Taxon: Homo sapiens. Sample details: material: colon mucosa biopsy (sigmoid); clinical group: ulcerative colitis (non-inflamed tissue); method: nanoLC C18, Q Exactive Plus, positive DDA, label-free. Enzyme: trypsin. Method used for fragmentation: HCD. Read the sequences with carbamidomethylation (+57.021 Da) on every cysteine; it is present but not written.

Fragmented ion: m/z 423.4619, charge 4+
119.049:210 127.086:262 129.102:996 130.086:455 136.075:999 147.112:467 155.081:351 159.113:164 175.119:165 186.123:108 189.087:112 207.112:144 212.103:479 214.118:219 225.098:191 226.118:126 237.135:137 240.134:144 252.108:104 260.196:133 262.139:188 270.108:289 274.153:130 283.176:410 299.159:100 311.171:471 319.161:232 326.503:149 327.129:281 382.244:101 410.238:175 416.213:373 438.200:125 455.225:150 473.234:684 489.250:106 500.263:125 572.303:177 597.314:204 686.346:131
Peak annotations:
y(1) +K: 147.11
y(2) +D: 262.14
y(3) +G: 319.16
y(4) +P: 416.21
y(5) +G: 473.23
y(6) +V: 572.30
y(7) +N: 686.35
b(2) +PG: 155.08
b(3) +G: 212.10
b(4) +V: 311.17
b(5) +V: 410.24
b(6)++ +H: 274.15
y(1)-H2O: 129.10
y(1)-NH3: 130.09
y(5)-H2O: 455.23
a(2): 127.09
a(4): 283.18
a(5): 382.24
int(NV-CO): 186.12
int(NV): 214.12
int(HS): 225.10
int(VH): 237.14
int(HN): 252.11
int(PGD): 270.11
int(GPGD): 327.13
Call: PGGVVHSFSHNVGPGDK
Confidence in the match: confident, 99%
Mods: none
Chemical formula: C74H111N23O23
Calculated monoisotopic mass: 1689.8223 Da
Mass error: -2.3 ppm
Intensity explained: 72%
Source protein: Myeloid-derived growth factor (MYDGF, Q969H8)
Position in protein: 44-60
Species: Homo sapiens
Observed mass: 1689.818 Da